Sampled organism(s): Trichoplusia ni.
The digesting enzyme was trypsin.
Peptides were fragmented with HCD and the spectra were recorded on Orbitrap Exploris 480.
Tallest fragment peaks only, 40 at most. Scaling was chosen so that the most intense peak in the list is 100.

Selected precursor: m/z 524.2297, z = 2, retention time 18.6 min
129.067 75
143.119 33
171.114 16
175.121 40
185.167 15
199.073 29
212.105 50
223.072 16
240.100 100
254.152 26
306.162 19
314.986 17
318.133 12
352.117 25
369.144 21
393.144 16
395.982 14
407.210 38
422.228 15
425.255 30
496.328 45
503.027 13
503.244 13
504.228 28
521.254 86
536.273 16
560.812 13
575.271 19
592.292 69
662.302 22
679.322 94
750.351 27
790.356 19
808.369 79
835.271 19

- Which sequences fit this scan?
  [Gln->pyro-Glu]-QQESANTMR
Confidence in the match: 99%

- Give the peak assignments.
  b2 (240.100), y6 (679.322), y4 (521.254), y7 (808.369), y5 (592.292), a2 (212.105), y1 (175.121), y3 (407.210), y4-NH3 (504.228), b3-NH3 (352.117), y6-NH3 (662.302), b3 (369.144), y7-H2O (790.356), y2 (306.162), b2-NH3 (223.072), y4-H2O (503.244)

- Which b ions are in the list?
  b2 and b3.

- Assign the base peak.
  The peak at m/z 240.100 comes from b2, that is, the first 2 residues (QQ), charge 1+.

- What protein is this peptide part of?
  Kinesin-like protein KIF20B isoform X1 (LOC113499871, A0A7E5W7P1), residues 507 to 515.